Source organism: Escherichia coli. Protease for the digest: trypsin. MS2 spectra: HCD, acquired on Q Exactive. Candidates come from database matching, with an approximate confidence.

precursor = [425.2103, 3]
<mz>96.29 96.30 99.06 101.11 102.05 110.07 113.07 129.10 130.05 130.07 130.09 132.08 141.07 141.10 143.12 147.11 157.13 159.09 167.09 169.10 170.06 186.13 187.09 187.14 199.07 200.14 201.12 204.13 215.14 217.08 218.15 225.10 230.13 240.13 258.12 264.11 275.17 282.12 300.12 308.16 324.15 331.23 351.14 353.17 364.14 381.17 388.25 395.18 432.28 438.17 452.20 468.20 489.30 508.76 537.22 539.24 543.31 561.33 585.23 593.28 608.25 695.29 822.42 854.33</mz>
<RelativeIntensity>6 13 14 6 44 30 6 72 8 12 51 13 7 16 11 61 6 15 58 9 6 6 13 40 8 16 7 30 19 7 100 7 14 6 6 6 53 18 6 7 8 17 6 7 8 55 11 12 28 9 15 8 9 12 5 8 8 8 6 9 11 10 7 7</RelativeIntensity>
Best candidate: AWH[+57.0215]SSSETIAK - more likely than not, 70%; or [+57.0215]-AWHSSSETIAK - less likely, 15%
Protein's organism: Escherichia coli
Observed mass: 1272.609 Da
Assignments (best match):
  147.11 y(1)
  218.15 y(2)
  331.23 y(3)
  432.28 y(4)
  561.33 y(5)
  822.42 y(8)
  508.76 y(9)++
  258.12 b(2)
  452.20 b(3)
  539.24 b(4)
  129.10 y(1)-H2O
  130.09 y(1)-NH3
  200.14 y(2)-H2O
  201.12 y(2)-NH3
  543.31 y(5)-H2O
  593.28 y(10)-NH3++
  608.25 b(5)-H2O
  695.29 b(6)-H2O
  230.13 a(2)
  468.20 WH[+57.0215]S internal
  101.11 K immonium
  102.05 E immonium
  110.07 H immonium
  159.09 W immonium